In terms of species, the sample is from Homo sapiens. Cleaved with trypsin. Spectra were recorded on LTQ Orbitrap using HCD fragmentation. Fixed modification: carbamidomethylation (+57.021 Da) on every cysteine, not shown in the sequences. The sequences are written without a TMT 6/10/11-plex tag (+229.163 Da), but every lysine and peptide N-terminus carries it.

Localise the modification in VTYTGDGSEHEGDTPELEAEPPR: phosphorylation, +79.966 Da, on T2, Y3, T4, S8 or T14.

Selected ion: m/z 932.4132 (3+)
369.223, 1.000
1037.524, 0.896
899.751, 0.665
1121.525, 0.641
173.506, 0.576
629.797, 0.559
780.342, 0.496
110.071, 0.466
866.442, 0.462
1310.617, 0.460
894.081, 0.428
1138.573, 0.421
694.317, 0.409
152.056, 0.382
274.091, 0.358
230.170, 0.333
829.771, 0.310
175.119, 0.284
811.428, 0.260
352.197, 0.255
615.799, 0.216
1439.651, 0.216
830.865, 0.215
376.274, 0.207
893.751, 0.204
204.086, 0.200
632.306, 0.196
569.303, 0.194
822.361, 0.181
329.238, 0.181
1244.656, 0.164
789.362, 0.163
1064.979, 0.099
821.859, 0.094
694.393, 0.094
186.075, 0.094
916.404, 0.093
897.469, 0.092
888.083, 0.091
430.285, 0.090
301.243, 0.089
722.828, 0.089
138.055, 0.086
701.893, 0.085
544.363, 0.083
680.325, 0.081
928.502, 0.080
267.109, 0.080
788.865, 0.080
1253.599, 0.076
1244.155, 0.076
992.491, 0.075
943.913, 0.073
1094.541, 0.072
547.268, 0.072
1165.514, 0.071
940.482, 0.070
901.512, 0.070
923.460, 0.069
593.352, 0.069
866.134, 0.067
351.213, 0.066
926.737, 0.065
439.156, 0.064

b4 at 694.393 and b6 at 866.442 will fit S8 but will not fit T4. Agreement with b3 at 593.352, b4 at 694.393 and b6 at 866.442 is found for S8 but not for Y3. A fit to b2 at 430.285, b4 at 694.393 and b6 at 866.442 is obtained with S8 and not with T2. The residue carrying it is S8: VTYTGDGS(ph)EHEGDTPELEAEPPR.

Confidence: 99%
Peak annotations:
y3 369.223
y9 1037.524
precursor-H3PO4³⁺ 899.751
b9-H3PO4 1121.525
b10-H3PO4²⁺ 629.797
b13-H3PO4²⁺ 780.342
Imm-H 110.071
b6 866.442
y12 1310.617
y10 1138.573
b11-H3PO4²⁺ 694.317
whole tag 230.170
y1 175.119
y7 811.428
y3-NH3 352.197
y13 1439.651
b14-H3PO4²⁺ 830.865
y5 569.303
b1 329.238
b18-H3PO4²⁺ 1064.979
b4 694.393
y17-H3PO4²⁺ 916.404
b2 430.285
a1 301.243
b12-H3PO4²⁺ 722.828
internal EH 267.109
y14²⁺ 788.865
y11 1253.599
b8-H3PO4 992.491
b16-H3PO4²⁺ 943.913
b7 923.460
b3 593.352
y3-H2O 351.213
precursor-NH3³⁺ 926.737
internal HEGD 439.156